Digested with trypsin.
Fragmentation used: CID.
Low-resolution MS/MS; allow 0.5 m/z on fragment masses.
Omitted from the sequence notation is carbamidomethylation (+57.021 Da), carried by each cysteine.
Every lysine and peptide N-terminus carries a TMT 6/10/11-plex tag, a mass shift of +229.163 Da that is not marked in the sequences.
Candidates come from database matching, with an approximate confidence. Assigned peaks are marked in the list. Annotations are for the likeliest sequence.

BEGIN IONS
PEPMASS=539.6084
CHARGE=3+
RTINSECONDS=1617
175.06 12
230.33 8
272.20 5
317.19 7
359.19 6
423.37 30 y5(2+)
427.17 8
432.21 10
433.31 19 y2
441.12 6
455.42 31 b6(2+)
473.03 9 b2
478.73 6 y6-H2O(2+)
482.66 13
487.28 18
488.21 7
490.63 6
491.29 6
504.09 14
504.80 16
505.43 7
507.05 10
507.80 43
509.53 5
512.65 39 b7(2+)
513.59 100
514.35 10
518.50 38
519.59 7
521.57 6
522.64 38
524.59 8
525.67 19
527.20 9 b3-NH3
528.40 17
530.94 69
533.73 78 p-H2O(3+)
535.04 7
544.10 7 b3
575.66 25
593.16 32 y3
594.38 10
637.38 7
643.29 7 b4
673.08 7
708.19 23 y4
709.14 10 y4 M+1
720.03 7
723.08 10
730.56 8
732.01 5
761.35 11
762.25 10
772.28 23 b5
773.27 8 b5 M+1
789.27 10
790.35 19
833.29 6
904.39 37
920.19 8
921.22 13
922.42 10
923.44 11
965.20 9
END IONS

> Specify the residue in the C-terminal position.
Lysine (K)

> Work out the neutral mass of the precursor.
From (m/z − 1.00728) × 3 we get 1615.803 Da.

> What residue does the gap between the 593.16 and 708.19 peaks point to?
Here the gap is 115.03, a match for aspartate (D) with its residue mass of 115.03.

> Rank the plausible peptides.
ENAVEHDCGK
Reliability: almost certain

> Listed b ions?
b2, b3, b4, b5, b6 and b7.

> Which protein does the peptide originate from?
Semaphorin-5A (Sema5a, Q62217), residues 235 to 244; it is shared, with other genes numbering 1.

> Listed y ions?
y2, y3, y4 and y5.

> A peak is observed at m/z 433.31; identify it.
The peak at m/z 433.31 is the ion y2, which here means the last 2 residues (GK), charge 1+.